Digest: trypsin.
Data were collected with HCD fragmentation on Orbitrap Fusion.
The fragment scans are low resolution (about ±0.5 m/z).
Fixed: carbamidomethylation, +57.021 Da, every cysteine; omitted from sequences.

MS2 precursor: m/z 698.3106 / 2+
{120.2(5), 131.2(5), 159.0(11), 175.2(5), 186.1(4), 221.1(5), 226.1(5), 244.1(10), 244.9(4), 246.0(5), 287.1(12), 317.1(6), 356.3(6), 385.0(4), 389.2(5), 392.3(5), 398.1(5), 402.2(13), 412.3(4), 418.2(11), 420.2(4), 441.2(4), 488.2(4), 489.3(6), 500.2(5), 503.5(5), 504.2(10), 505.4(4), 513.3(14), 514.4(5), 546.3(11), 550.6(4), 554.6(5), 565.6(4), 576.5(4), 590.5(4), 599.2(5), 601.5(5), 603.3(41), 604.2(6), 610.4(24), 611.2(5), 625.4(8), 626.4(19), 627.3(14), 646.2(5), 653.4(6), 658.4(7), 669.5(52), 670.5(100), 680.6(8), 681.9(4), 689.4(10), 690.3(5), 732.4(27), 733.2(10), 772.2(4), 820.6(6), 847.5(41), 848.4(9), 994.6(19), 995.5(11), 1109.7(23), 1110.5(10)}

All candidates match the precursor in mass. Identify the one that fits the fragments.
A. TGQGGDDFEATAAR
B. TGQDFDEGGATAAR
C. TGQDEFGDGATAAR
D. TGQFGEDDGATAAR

Option B: TGQDFDEGGATAAR. Matching the b and y ions to the spectrum gives 9 for A, 14 for B, 11 for C and 9 for D.

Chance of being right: 99%
Peak identities: 603.3 (y7+); 847.5 (y9+); 732.4 (y8+); 610.4 (y12-H2O++); 1109.7 (y11+); 994.6 (y10+); 402.2 (b4+); 287.1 (b3+); 546.3 (y6+); 159.0 (b2+); 418.2 (y4+); 995.5 (y10+ 13C); 733.2 (y8+ 13C); 689.4 (precursor-H2O++); 1110.5 (y11+ 13C); 848.4 (y9+ 13C); 489.3 (y5+); 604.2 (y7+ 13C); 317.1 (y3+); 175.2 (y1+); 120.2 (Imm-F); 646.2 (b6-H2O+); 131.2 (a2+)